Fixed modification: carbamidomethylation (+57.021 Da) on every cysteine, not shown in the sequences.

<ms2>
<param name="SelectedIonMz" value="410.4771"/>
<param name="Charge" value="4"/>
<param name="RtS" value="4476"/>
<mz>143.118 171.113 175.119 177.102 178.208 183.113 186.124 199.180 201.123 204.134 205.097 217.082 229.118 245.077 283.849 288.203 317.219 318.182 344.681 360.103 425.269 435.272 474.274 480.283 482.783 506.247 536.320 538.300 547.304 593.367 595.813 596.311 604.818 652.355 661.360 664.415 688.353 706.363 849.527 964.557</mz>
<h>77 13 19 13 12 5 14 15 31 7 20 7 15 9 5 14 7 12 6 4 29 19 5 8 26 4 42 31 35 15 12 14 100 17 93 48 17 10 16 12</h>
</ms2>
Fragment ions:
internal-GL-CO 143.118
internal-GL 171.113
y1 175.119
a2 177.102
internal-GK 186.124
internal-LD-CO 201.123
b2 205.097
internal-DE-CO 217.082
internal-LD 229.118
internal-DE 245.077
y7³⁺ 283.849
y2 288.203
b3 318.182
internal-DED 360.103
y7²⁺ 425.269
y3 435.272
y8-NH3²⁺ 474.274
y8²⁺ 482.783
y4 536.320
y9-H2O²⁺ 538.300
y9²⁺ 547.304
y10-H2O²⁺ 595.813
y10-H2O²⁺+i 596.311
y10²⁺ 604.818
y11-H2O²⁺ 652.355
y11²⁺ 661.360
y5 664.415
y7 849.527
y8 964.557
Interpretation: FGLLDEDGKKTFLR - near certain
Molecular formula: C75H119N19O22 | Calculated monoisotopic mass: 1637.8777 Da | Precursor error: +1.0 ppm | Backbone bonds with an ion: 11 of 13 | Observed mass: 1637.879 Da

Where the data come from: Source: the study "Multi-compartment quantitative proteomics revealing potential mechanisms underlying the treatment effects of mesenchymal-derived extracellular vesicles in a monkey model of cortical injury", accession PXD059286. organism=Macaca mulatta. Conditions of this sample: material: depleted plasma; health: cortical injury of primary motor cortex; time: 14 days after injury (before second infusion). Digestion of the proteins employed trypsin. Precursors were fragmented using HCD; instrument: Orbitrap Fusion Lumos.